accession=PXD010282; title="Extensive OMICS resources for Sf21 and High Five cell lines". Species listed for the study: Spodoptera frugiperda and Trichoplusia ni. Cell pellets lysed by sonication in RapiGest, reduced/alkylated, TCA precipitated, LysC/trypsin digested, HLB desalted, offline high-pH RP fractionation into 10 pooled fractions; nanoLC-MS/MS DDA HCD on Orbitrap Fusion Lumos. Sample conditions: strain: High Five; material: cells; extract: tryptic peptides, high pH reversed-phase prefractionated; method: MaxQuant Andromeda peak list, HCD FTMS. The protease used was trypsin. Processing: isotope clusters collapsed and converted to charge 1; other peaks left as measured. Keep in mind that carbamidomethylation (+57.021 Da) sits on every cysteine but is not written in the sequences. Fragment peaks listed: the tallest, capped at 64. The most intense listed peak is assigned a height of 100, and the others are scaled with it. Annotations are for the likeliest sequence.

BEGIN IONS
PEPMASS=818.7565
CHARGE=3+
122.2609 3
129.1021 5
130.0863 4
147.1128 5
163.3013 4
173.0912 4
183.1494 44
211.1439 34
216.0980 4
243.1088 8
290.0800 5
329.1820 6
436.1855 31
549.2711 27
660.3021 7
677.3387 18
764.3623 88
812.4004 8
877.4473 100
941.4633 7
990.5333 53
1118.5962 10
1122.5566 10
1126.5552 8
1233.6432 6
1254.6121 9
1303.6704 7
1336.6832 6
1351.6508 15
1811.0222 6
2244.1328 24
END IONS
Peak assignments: y1 = 147.11, y3 = 436.19, y4 = 549.27, y5 = 677.34, y6 = 764.36, y7 = 877.45, y8 = 990.53, y9 = 1118.60, y11 = 1303.67, y20 = 2244.13, y20++ = 1122.56, b2 = 211.14, b13 = 1336.68, y1-H2O = 129.10, y1-NH3 = 130.09, y5-NH3 = 660.30, a2 = 183.15, int(TA) = 173.09, int(SQ) = 216.10, int(NQ) = 243.11, int(CE) = 290.08, int(LSQ) = 329.18
Top candidate: LPPADKLDTAEANQLLSQLCEK
Conf.: 90%
Lower-ranked matches: nothing close
Modifications: only the fixed ones; Calculated mass: 2453.2472 Da; Mass error: +0.2 ppm; Explained intensity: 89%; Order not shown by the fragments: L1-P2, P3-E11, A12-N13, C20-E21